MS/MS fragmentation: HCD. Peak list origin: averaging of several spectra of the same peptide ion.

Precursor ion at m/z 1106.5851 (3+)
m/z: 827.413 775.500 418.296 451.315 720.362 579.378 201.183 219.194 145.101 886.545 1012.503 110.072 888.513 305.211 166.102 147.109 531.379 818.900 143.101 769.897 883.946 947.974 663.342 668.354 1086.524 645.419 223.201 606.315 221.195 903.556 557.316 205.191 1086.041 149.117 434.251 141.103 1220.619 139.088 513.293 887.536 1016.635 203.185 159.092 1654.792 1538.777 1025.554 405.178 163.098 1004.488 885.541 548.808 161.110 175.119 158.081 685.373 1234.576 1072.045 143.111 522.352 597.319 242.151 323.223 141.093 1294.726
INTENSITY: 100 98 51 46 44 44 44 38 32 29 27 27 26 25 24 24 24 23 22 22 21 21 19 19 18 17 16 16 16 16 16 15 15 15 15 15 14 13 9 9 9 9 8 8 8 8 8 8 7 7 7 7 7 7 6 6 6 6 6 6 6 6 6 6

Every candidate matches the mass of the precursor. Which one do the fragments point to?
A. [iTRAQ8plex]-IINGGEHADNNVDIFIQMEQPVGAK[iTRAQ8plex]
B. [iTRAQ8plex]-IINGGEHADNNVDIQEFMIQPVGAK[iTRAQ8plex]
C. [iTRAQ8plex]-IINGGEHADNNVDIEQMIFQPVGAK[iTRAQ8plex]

B - [iTRAQ8plex]-IINGGEHADNNVDIQEFMIQPVGAK[iTRAQ8plex]. Ion matches (b and y): 19 for A, 24 for B and 21 for C.

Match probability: 99%
Matched peaks: 110.072 [imm H], 242.151 [int IQ], 305.211 [whole tag], 405.178 [int QEF], 418.296 [b1], 451.315 [y1], 513.293 [b7++], 522.352 [y2], 531.379 [b2], 548.808 [b8++], 579.378 [y3], 597.319 [b9-H2O++], 606.315 [b9++], 645.419 [b3], 663.342 [b10++], 720.362 [b11++], 769.897 [b12++], 775.500 [y5], 818.900 [b13-NH3++], 827.413 [b13++], 883.946 [b14++], 886.545 [y6-NH3], 887.536 [y6-NH3 isotope], 888.513 [b6], 903.556 [y6], 947.974 [b15++], 1012.503 [b16++], 1016.635 [y7], 1025.554 [b7], 1086.041 [b17++], 1294.726 [y9], 1538.777 [b12]